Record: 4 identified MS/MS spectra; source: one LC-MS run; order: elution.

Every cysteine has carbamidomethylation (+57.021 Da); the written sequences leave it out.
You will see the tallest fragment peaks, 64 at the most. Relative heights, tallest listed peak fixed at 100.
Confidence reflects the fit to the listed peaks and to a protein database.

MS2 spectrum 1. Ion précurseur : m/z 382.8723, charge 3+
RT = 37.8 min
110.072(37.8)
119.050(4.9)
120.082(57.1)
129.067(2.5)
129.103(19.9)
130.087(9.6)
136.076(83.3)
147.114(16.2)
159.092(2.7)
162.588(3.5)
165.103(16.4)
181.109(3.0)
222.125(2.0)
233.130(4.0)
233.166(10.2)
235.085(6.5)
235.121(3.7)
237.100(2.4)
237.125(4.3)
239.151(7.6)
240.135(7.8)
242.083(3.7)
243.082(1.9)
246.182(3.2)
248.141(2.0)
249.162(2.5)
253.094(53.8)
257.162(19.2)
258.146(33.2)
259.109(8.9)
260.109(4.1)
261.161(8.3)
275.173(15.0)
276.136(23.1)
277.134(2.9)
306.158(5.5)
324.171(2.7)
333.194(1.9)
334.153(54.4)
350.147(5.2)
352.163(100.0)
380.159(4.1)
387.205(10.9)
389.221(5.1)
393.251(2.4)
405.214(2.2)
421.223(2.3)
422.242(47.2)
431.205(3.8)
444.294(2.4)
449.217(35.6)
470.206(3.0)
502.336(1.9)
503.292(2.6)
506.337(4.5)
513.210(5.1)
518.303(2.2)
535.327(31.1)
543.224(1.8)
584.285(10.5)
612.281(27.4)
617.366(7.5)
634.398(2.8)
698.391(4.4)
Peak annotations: y1 147.114 | y2 275.173 | y3 422.242 | y4 535.327 | y5 698.391 | b2 253.094 | b3 352.163 | b4 449.217 | b5 612.281 | y1-H2O 129.103 | y1-NH3 130.087 | y2-H2O 257.162 | y2-NH3 258.146 | y3-NH3 405.214 | y4-NH3 518.303 | b2-H2O 235.085 | b3-H2O 334.153 | b4-H2O 431.205 | a3 324.171 | a4 421.223 | a5 584.285 | LF-CO internal 233.166 | FQ-CO internal 248.141 | LF internal 261.161 | FQ internal 276.136 | LFQ internal 389.221 | immonium H 110.072 | immonium F 120.082 | immonium Y 136.076
Best hit: HDVPYLFQK [confident]
Calculated mass: 1145.5869 Da
Intensity explained: 82%
Protein's organism: Homo sapiens

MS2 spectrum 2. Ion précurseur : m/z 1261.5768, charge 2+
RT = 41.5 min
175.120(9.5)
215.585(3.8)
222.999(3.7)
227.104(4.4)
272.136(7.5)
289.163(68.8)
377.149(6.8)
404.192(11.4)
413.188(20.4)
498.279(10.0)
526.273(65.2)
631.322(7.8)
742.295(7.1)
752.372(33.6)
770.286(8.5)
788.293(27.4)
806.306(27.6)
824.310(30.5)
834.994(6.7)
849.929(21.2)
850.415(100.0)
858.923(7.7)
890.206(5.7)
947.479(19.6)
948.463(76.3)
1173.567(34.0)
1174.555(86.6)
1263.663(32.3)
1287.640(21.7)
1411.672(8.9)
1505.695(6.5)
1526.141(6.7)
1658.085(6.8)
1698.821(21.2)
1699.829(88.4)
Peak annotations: y1 175.120 | y2 289.163 | y7 850.415 | y8 947.479 | y10 1173.567 | y15 1698.821 | y15 2+ 849.929 | b9 824.310 | y2-NH3 272.136 | y4-H2O 498.279 | b9-H2O 806.306 | TM[+15.9949]GA internal 377.149 | PPSM internal 413.188 | PPSML internal 526.273
Best hit: DSSASTM[+15.9949]GAPPSMLPEPGYNINNR [probable]
Calculated mass: 2521.1213 Da
Intensity explained: 49%
Protein's organism: Homo sapiens

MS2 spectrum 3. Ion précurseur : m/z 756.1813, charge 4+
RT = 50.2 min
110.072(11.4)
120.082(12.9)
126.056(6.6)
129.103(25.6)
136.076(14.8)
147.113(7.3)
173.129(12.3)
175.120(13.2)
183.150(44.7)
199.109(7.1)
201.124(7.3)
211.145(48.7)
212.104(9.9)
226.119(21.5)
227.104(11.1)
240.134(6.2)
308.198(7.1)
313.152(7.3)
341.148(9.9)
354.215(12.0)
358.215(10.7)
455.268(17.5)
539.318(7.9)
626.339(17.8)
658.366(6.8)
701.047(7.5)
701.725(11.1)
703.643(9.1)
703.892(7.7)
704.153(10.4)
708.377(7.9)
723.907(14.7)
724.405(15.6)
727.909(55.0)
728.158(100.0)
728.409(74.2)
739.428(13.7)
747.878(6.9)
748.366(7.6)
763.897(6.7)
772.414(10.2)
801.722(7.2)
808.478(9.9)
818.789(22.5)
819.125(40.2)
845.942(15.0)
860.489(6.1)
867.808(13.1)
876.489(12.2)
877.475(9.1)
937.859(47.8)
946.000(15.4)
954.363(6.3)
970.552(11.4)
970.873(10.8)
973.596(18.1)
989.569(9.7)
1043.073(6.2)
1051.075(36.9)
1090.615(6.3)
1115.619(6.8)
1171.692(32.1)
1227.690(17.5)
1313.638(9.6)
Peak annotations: y1 175.120 | y5 626.339 | y6 739.428 | y7 876.489 | y8 989.569 | y9 1090.615 | y10 1227.690 | y12 2+ 708.377 | y13 2+ 772.414 | y14 2+ 845.942 | y16 2+ 946.000 | y18 2+ 1051.075 | y18 3+ 701.047 | y21 3+ 818.789 | y22 3+ 867.808 | y24 3+ 937.859 | y24 4+ 703.643 | y25 4+ 727.909 | b2 211.145 | b3 308.198 | y13-NH3 2+ 763.897 | a2 183.150 | PQK internal 354.215 | PLF internal 358.215 | PPLF internal 455.268 | immonium H 110.072 | immonium F 120.082 | y24 4+ iso1 703.892 | y25 4+ iso1 728.158 | y25 4+ iso2 728.409 | y21 3+ iso1 819.125
Best hit: IPPLFPQKPLSLFQTSHTLHLSHLNR [confident]
Calculated mass: 3020.6712 Da
Intensity explained: 67%
Protein's organism: Homo sapiens

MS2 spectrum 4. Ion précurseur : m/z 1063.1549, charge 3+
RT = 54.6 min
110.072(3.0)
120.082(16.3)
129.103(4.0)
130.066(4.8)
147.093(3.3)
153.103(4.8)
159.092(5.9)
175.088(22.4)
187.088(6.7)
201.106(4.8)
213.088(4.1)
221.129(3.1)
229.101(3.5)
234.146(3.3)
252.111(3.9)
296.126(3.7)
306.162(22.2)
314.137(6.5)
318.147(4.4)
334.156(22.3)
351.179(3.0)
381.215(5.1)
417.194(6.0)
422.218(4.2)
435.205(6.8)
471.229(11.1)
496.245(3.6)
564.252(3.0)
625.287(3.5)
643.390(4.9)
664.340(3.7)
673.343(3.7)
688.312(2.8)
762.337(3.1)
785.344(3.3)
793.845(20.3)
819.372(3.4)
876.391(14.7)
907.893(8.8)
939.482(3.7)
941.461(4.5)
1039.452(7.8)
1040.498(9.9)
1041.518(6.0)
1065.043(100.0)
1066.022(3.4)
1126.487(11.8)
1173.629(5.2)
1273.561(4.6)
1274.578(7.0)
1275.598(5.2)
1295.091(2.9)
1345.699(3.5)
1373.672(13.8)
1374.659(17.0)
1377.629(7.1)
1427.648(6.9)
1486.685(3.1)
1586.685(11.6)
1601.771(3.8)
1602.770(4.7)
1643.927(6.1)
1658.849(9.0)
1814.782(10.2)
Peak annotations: y2 234.146 | y3 381.215 | y4 496.245 | y5 625.287 | y7 819.372 | y8 876.391 | y9 1039.452 | y10 1126.487 | y11 1273.561 | y14 1586.685 | y14 2+ 793.845 | y16 1814.782 | y16 2+ 907.893 | y26 2+ 1427.648 | b2 334.156 | b3 435.205 | b12 1373.672 | b14 1601.771 | y1-H2O 129.103 | y24-NH3 2+ 1295.091 | b3-H2O 417.194 | a2 306.162 | PM-CO internal 201.106 | PD internal 213.088 | PM internal 229.101 | GHG internal 252.111 | PDT-H2O internal 296.126 | PDT internal 314.137 | GHGV internal 351.179 | immonium H 110.072 | immonium F 120.082 | immonium W 159.092 | b14 iso1 1602.770
Best hit: FWTFQELAGHGVPMPDTFSYGGHEDFSK [confident]
Calculated mass: 3186.4182 Da
Intensity explained: 48%
Protein's organism: Homo sapiens

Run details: Sample: Homo sapiens. Protease: trypsin. The experiment used HCD for fragmentation.